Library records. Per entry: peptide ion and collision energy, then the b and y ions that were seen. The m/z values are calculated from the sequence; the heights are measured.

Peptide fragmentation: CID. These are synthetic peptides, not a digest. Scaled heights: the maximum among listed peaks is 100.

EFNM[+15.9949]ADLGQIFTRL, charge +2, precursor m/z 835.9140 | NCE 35
288.203  10.0 (y(2))
389.251  27.0 (y(3))
391.161  3.0 (b(3))
417.745  1.0 (y(7)++)
474.287  2.0 (y(8)++)
536.319  100.0 (y(4))
538.197  4.0 (b(4))
567.319  1.0 (y(10)++)
609.234  7.0 (b(5))
640.837  5.0 (y(11)++)
649.403  54.0 (y(5))
697.858  34.0 (y(12)++)
724.261  11.0 (b(6))
770.367  65.0 (b(13)++)
771.393  5.0 (y(13)++)
777.462  22.0 (y(6))
894.366  6.0 (b(8))
947.567  37.0 (y(8))
1022.425  15.0 (b(9))
1062.594  35.0 (y(9))
1133.631  26.0 (y(10))
1135.509  29.0 (b(10))
1280.667  5.0 (y(11))
1282.577  12.0 (b(11))
1383.625  6.0 (b(12))
1394.710  2.0 (y(12))

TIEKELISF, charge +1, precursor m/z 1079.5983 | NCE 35
472.277  3.0 (b(4))
601.319  10.0 (b(5))
714.403  26.0 (b(6))
736.424  6.0 (y(6))
827.487  100.0 (b(7))
865.467  5.0 (y(7))
914.519  34.0 (b(8))

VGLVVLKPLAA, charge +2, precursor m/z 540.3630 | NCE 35
161.092  2.0 (y(2))
270.181  25.0 (b(3))
355.252  2.0 (b(7)++)
356.242  1.0 (y(7)++)
369.250  43.0 (b(4))
371.229  29.0 (y(4))
405.776  2.0 (y(8)++)
460.321  6.0 (b(9)++)
462.318  15.0 (y(9)++)
468.318  54.0 (b(5))
490.829  5.0 (y(10)++)
495.839  58.0 (b(10)++)
499.324  64.0 (y(5))
581.402  69.0 (b(6))
612.408  82.0 (y(6))
709.497  26.0 (b(7))
711.476  100.0 (y(7))
810.545  28.0 (y(8))
919.634  15.0 (b(9))
923.629  2.0 (y(9))
980.650  2.0 (y(10))
990.671  6.0 (b(10))

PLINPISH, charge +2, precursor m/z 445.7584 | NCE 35
156.077  32.9 (y(1))
211.144  55.3 (b(2))
227.126  2.4 (y(4)++)
243.109  20.0 (y(2))
324.228  16.5 (b(3))
340.690  2.4 (y(6)++)
356.193  3.5 (y(3))
397.232  2.4 (y(7)++)
438.271  23.5 (b(4))
453.246  27.1 (y(4))
535.324  3.5 (b(5))
567.289  44.7 (y(5))
648.408  8.2 (b(6))
680.373  100.0 (y(6))
735.440  23.5 (b(7))
793.457  11.8 (y(7))